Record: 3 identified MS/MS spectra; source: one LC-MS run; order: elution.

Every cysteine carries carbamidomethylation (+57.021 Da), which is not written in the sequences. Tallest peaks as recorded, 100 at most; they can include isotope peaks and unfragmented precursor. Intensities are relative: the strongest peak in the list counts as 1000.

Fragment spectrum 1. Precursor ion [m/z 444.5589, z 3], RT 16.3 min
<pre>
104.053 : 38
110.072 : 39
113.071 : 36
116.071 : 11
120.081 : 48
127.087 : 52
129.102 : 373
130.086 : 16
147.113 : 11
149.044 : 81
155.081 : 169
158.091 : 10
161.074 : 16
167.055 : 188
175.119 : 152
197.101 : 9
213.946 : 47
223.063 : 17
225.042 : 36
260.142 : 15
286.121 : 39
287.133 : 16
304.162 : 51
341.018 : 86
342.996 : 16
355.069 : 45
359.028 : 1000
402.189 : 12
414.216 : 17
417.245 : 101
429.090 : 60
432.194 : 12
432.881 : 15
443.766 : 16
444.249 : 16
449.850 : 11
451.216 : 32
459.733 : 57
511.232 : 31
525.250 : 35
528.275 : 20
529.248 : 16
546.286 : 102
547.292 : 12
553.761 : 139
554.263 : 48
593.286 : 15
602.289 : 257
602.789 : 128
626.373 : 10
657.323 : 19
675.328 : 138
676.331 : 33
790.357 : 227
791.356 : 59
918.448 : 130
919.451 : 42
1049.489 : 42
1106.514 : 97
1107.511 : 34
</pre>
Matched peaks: y10++ at 602.289; y6 at 790.357; int. PG at 155.081; y1 at 175.119; y9++ at 553.761; y5 at 675.328; y7 at 918.448; y10++ isotope at 602.789; y4 at 546.286; y3 at 417.245; y9 at 1106.514; y6 isotope at 791.356; y7++ at 459.733; int. PG-CO at 127.087; y2 at 304.162; y9++ isotope at 554.263; y7 isotope at 919.451; y8 at 1049.489; int. PGM at 286.121; M immonium at 104.053; y8++ at 525.250; y9 isotope at 1107.511; y5 isotope at 676.331; y7-NH3++ at 451.216; y4-H2O at 528.275; y5-H2O at 657.323; b4 at 414.216; y2-NH3 at 287.133; y10-H2O++ at 593.286; int. MK at 260.142; int. GMKD at 432.194; y4 isotope at 547.292; y1-NH3 at 158.091
ID: KPGMKDEELER, high
Modifications: none; Chemical formula: C55H94N16O20S; Share of listed intensity explained: 51%

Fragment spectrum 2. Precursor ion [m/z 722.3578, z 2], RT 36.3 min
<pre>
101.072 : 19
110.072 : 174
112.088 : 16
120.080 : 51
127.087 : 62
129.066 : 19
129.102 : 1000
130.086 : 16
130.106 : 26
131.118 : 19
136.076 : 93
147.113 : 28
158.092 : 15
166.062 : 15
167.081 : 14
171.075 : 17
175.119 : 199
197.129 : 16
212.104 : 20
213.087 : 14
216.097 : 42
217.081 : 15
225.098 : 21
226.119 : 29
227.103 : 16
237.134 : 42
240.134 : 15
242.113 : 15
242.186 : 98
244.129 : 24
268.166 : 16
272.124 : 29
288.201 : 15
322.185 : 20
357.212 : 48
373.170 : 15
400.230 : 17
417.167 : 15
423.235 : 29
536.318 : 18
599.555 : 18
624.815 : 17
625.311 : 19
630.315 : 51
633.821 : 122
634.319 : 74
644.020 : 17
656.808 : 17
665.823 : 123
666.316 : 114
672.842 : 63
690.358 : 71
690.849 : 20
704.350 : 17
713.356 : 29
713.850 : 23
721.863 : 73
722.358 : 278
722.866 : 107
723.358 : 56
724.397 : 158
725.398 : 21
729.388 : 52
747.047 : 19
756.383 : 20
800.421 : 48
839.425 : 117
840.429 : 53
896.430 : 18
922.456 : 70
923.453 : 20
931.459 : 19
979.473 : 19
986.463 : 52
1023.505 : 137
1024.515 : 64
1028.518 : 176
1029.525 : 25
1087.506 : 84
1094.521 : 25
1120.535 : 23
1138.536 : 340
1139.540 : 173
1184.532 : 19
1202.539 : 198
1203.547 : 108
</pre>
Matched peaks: y10-CH4SO at 1138.536; parent++ at 722.358; y1 at 175.119; y10 at 1202.539; y10-CH4SO isotope at 1139.540; y6 at 724.397; y9-CH4SO at 1023.505; y11++ at 665.823; y11-CH4SO++ at 633.821; y7 at 839.425; y10 isotope at 1203.547; parent++ isotope at 722.866; b2 at 242.186; y9 at 1087.506; y11-CH4SO++ isotope at 634.319; parent-CH4SO++ at 690.358; y8-CH4SO at 922.456; y9-CH4SO isotope at 1024.515; y7 isotope at 840.429; y8 at 986.463; F immonium at 120.080; b3 at 357.212; parent-H2O++ at 713.356; y3 at 423.235; y6 isotope at 725.398; y8-CH4SO isotope at 923.453; y2 at 322.185; y10-H2O at 1184.532; y4 at 536.318; y11-H2O++ at 656.808; R-NH3 immonium at 112.088; y1-NH3 at 158.092
ID: IKDTM[Oxidation]DSTLTFR, high
Modifications: oxidation on M5; Chemical formula: C61H102N16O22S; Share of listed intensity explained: 51%

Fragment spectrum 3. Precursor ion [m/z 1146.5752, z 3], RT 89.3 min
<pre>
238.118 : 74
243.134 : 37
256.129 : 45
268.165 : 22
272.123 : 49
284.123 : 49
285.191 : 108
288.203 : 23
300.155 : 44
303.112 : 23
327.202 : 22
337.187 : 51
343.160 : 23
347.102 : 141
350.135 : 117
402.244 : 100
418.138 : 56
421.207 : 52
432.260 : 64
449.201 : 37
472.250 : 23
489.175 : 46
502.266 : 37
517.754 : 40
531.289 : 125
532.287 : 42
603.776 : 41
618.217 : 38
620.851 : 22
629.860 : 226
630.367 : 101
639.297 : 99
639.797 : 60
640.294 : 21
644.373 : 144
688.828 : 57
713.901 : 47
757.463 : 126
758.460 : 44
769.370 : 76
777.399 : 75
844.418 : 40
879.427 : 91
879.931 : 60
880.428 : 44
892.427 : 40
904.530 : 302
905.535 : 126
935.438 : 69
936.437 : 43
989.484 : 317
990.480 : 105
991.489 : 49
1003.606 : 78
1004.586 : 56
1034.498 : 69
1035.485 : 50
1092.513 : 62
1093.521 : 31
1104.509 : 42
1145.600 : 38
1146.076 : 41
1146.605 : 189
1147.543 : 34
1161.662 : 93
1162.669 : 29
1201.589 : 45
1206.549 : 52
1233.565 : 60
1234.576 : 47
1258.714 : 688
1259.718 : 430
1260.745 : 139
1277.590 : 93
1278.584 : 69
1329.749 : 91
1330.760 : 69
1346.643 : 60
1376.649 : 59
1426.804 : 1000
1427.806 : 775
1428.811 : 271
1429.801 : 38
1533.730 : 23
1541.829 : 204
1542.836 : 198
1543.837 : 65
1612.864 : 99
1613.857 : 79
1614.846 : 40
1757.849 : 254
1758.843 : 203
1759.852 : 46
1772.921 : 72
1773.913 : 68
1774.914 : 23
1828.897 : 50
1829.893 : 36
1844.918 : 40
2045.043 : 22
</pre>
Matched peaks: y8 at 989.484; y16 at 1757.849; y16 isotope at 1758.843; b3 at 350.135; y8 isotope at 990.480; y16++ at 879.427; y6 at 777.399; y16++ isotope at 879.931; y10 at 1233.565; y11 at 1346.643; a4 at 421.207; y17 at 1828.897; y8 2nd isotope at 991.489; y10 isotope at 1234.576; y16 2nd isotope at 1759.852; y23++ at 1201.589; y16++ 2nd isotope at 880.428; y9 at 1104.509; y7 at 892.427; b4 at 449.201; y17 isotope at 1829.893
ID: YADVLFDVLFAGGQLAPGGSILEDPDQSKVCR, fairly high
Modifications: only the fixed ones; Chemical formula: C153H237N39O49S; Share of listed intensity explained: 18%

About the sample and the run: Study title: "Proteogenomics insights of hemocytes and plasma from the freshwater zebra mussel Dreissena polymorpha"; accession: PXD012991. Species: Dreissena polymorpha. Proteins were subjected to digestion with trypsin. MS used: Q Exactive.